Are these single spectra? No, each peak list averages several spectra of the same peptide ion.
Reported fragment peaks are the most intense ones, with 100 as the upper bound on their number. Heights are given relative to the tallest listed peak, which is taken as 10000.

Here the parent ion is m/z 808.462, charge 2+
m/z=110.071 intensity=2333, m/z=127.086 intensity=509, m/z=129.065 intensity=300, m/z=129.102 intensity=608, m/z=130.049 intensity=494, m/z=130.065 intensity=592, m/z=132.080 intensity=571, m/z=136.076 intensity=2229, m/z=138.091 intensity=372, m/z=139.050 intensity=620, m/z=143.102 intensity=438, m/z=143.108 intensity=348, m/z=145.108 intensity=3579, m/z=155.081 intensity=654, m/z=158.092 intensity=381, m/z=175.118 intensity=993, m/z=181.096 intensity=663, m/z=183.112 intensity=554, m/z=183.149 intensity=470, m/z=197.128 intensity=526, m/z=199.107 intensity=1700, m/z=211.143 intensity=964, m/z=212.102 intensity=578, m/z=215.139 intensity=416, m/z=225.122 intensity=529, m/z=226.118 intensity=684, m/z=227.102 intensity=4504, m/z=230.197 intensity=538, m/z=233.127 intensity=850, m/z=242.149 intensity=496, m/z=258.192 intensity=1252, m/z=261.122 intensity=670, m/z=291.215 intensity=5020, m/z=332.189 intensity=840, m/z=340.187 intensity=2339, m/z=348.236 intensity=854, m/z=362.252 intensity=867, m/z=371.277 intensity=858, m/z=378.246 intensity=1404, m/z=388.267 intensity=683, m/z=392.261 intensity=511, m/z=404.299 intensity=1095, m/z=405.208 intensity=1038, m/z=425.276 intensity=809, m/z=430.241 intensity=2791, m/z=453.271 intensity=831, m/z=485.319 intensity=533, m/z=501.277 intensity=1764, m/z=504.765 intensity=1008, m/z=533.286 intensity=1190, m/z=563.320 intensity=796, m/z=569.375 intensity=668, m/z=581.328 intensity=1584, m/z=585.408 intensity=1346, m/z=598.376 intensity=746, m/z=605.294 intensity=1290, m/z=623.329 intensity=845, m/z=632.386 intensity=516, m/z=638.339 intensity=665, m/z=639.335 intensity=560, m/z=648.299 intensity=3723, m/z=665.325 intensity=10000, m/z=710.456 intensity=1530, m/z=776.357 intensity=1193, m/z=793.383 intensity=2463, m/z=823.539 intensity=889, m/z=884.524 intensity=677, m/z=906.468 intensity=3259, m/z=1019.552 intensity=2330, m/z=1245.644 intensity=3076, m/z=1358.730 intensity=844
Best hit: [+144.1021]-LLPELLQPYTER
Chance of being right: 99%
Alternative assignments: none
Order not shown by the fragments: P3-E4, P8-Y9, T10-E11
Annotated peaks:
175.118,y1
405.208,y3
665.325,y5
793.383,y6
906.468,y7
1019.552,y8
1245.644,y10
623.329,y10 2+
1358.730,y11
258.192,b1
371.277,b2
710.456,b5
823.539,b6
158.092,y1-NH3
648.299,y5-NH3
776.357,y6-NH3
501.277,y8-H2O 2+
230.197,a1
183.149,internal LP-CO
199.107,internal PE-CO
211.143,internal LP
226.118,internal QP
227.102,internal PE
233.127,internal PY-CO
242.149,internal LQ
261.122,internal PY
340.187,internal LPE
453.271,internal LPEL
581.328,internal PELLQ
136.076,imm. Y
145.108,cleaved tag

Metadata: The sample originates from Plasmodium falciparum. Which fragmentation method? HCD.